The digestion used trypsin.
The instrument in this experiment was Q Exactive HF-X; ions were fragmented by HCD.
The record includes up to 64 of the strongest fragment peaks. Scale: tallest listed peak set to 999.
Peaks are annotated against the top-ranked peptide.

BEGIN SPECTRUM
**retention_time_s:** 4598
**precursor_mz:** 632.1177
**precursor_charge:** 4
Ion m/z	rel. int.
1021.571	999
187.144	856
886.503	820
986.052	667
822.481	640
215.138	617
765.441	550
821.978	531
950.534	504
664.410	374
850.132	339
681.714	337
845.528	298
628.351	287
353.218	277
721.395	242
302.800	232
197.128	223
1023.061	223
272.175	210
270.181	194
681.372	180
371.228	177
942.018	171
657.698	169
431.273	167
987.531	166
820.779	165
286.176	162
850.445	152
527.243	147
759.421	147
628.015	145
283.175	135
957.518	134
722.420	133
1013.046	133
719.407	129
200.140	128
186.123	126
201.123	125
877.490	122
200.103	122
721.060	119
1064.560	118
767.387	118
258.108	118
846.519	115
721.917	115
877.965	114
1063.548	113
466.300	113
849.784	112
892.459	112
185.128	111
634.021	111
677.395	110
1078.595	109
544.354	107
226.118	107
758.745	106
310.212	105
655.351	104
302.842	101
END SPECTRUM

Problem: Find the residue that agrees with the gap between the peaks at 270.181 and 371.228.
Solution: The spacing of 101.047 matches threonine (T), whose residue mass is 101.048.

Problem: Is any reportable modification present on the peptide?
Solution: None.

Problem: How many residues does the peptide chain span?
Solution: Residues: 24.

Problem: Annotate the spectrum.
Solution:
- 431.273: y4
- 544.354: y5
- 845.528: y8
- 664.410: y12++
- 721.917: y13++
- 765.441: y14++
- 821.978: y15++
- 886.503: y16++
- 950.534: y17++
- 634.021: y17+++
- 986.052: y18++
- 657.698: y18+++
- 1021.571: y19++
- 681.372: y19+++
- 270.181: b3
- 371.228: b4
- 877.490: y16-H2O++
- 942.018: y17-NH3++
- 1013.046: y19-NH3++
- 353.218: b4-H2O
- 466.300: b5-H2O
- 185.128: int. IA
- 187.144: int. IT-CO
- 197.128: int. IT-H2O
- 200.103: int. AQ
- 201.123: int. LS
- 215.138: int. IT
- 258.108: int. QE
- 286.176: int. TIA
- 722.420: y13++ isotope
- 822.481: y15++ isotope

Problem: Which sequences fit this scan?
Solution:
1) GVITIAAQELSDNRVITLSLAGRK | 99%

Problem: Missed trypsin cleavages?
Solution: 2, after R14 and R23.

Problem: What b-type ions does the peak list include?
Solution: b3 and b4.

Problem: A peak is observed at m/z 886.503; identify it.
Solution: The peak at m/z 886.503 is y16++: the last 16 residues (ELSDNRVITLSLAGRK), charge 2+.